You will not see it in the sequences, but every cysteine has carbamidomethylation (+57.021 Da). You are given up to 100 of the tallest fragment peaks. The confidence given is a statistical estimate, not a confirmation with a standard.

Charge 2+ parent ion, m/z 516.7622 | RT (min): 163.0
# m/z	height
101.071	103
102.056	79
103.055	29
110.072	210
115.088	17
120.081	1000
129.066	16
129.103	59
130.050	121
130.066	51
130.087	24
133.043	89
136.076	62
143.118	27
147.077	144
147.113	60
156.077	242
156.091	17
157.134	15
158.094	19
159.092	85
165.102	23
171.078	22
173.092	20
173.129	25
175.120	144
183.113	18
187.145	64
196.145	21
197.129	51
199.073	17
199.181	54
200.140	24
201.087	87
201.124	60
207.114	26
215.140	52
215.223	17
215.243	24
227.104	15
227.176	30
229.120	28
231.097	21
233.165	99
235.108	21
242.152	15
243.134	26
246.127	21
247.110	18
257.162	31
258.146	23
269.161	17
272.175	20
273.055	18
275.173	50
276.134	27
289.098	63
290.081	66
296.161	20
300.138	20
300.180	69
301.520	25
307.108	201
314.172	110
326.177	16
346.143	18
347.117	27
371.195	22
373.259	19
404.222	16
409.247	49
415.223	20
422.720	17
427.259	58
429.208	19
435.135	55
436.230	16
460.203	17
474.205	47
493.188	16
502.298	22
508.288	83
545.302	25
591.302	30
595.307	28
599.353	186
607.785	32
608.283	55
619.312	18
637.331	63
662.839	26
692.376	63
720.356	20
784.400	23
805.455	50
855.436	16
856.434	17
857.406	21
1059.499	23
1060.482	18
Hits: {"EALLLWCQ": "98%"}
Modifications: only the fixed ones
Chemical formula: C47H73N11O13S
Calculated mass: 1031.5110 Da
Mass error: -1.1 ppm
Observed mass: 1031.510 Da
Peptide ends: one end was not made by the enzyme
Order taken from the database: E1-A2
Fragment assignments:
- 101.071: imm(Q)
- 102.056: a1
- 129.066: y1-18
- 130.050: y1-17
- 133.043: imm(C(cam))
- 147.077: y1
- 159.092: imm(W)
- 173.092: a2
- 201.087: b2
- 289.098: y2-18
- 290.081: y2-17
- 296.161: b3-18
- 307.108: y2
- 314.172: b3
- 409.247: b4-18
- 427.259: b4
- 493.188: y3

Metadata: Sample details: organism: Gallus gallus; fraction: high-pH fraction 7. The proteins underwent trypsin digestion. Which instrument and fragmentation? Q Exactive and HCD.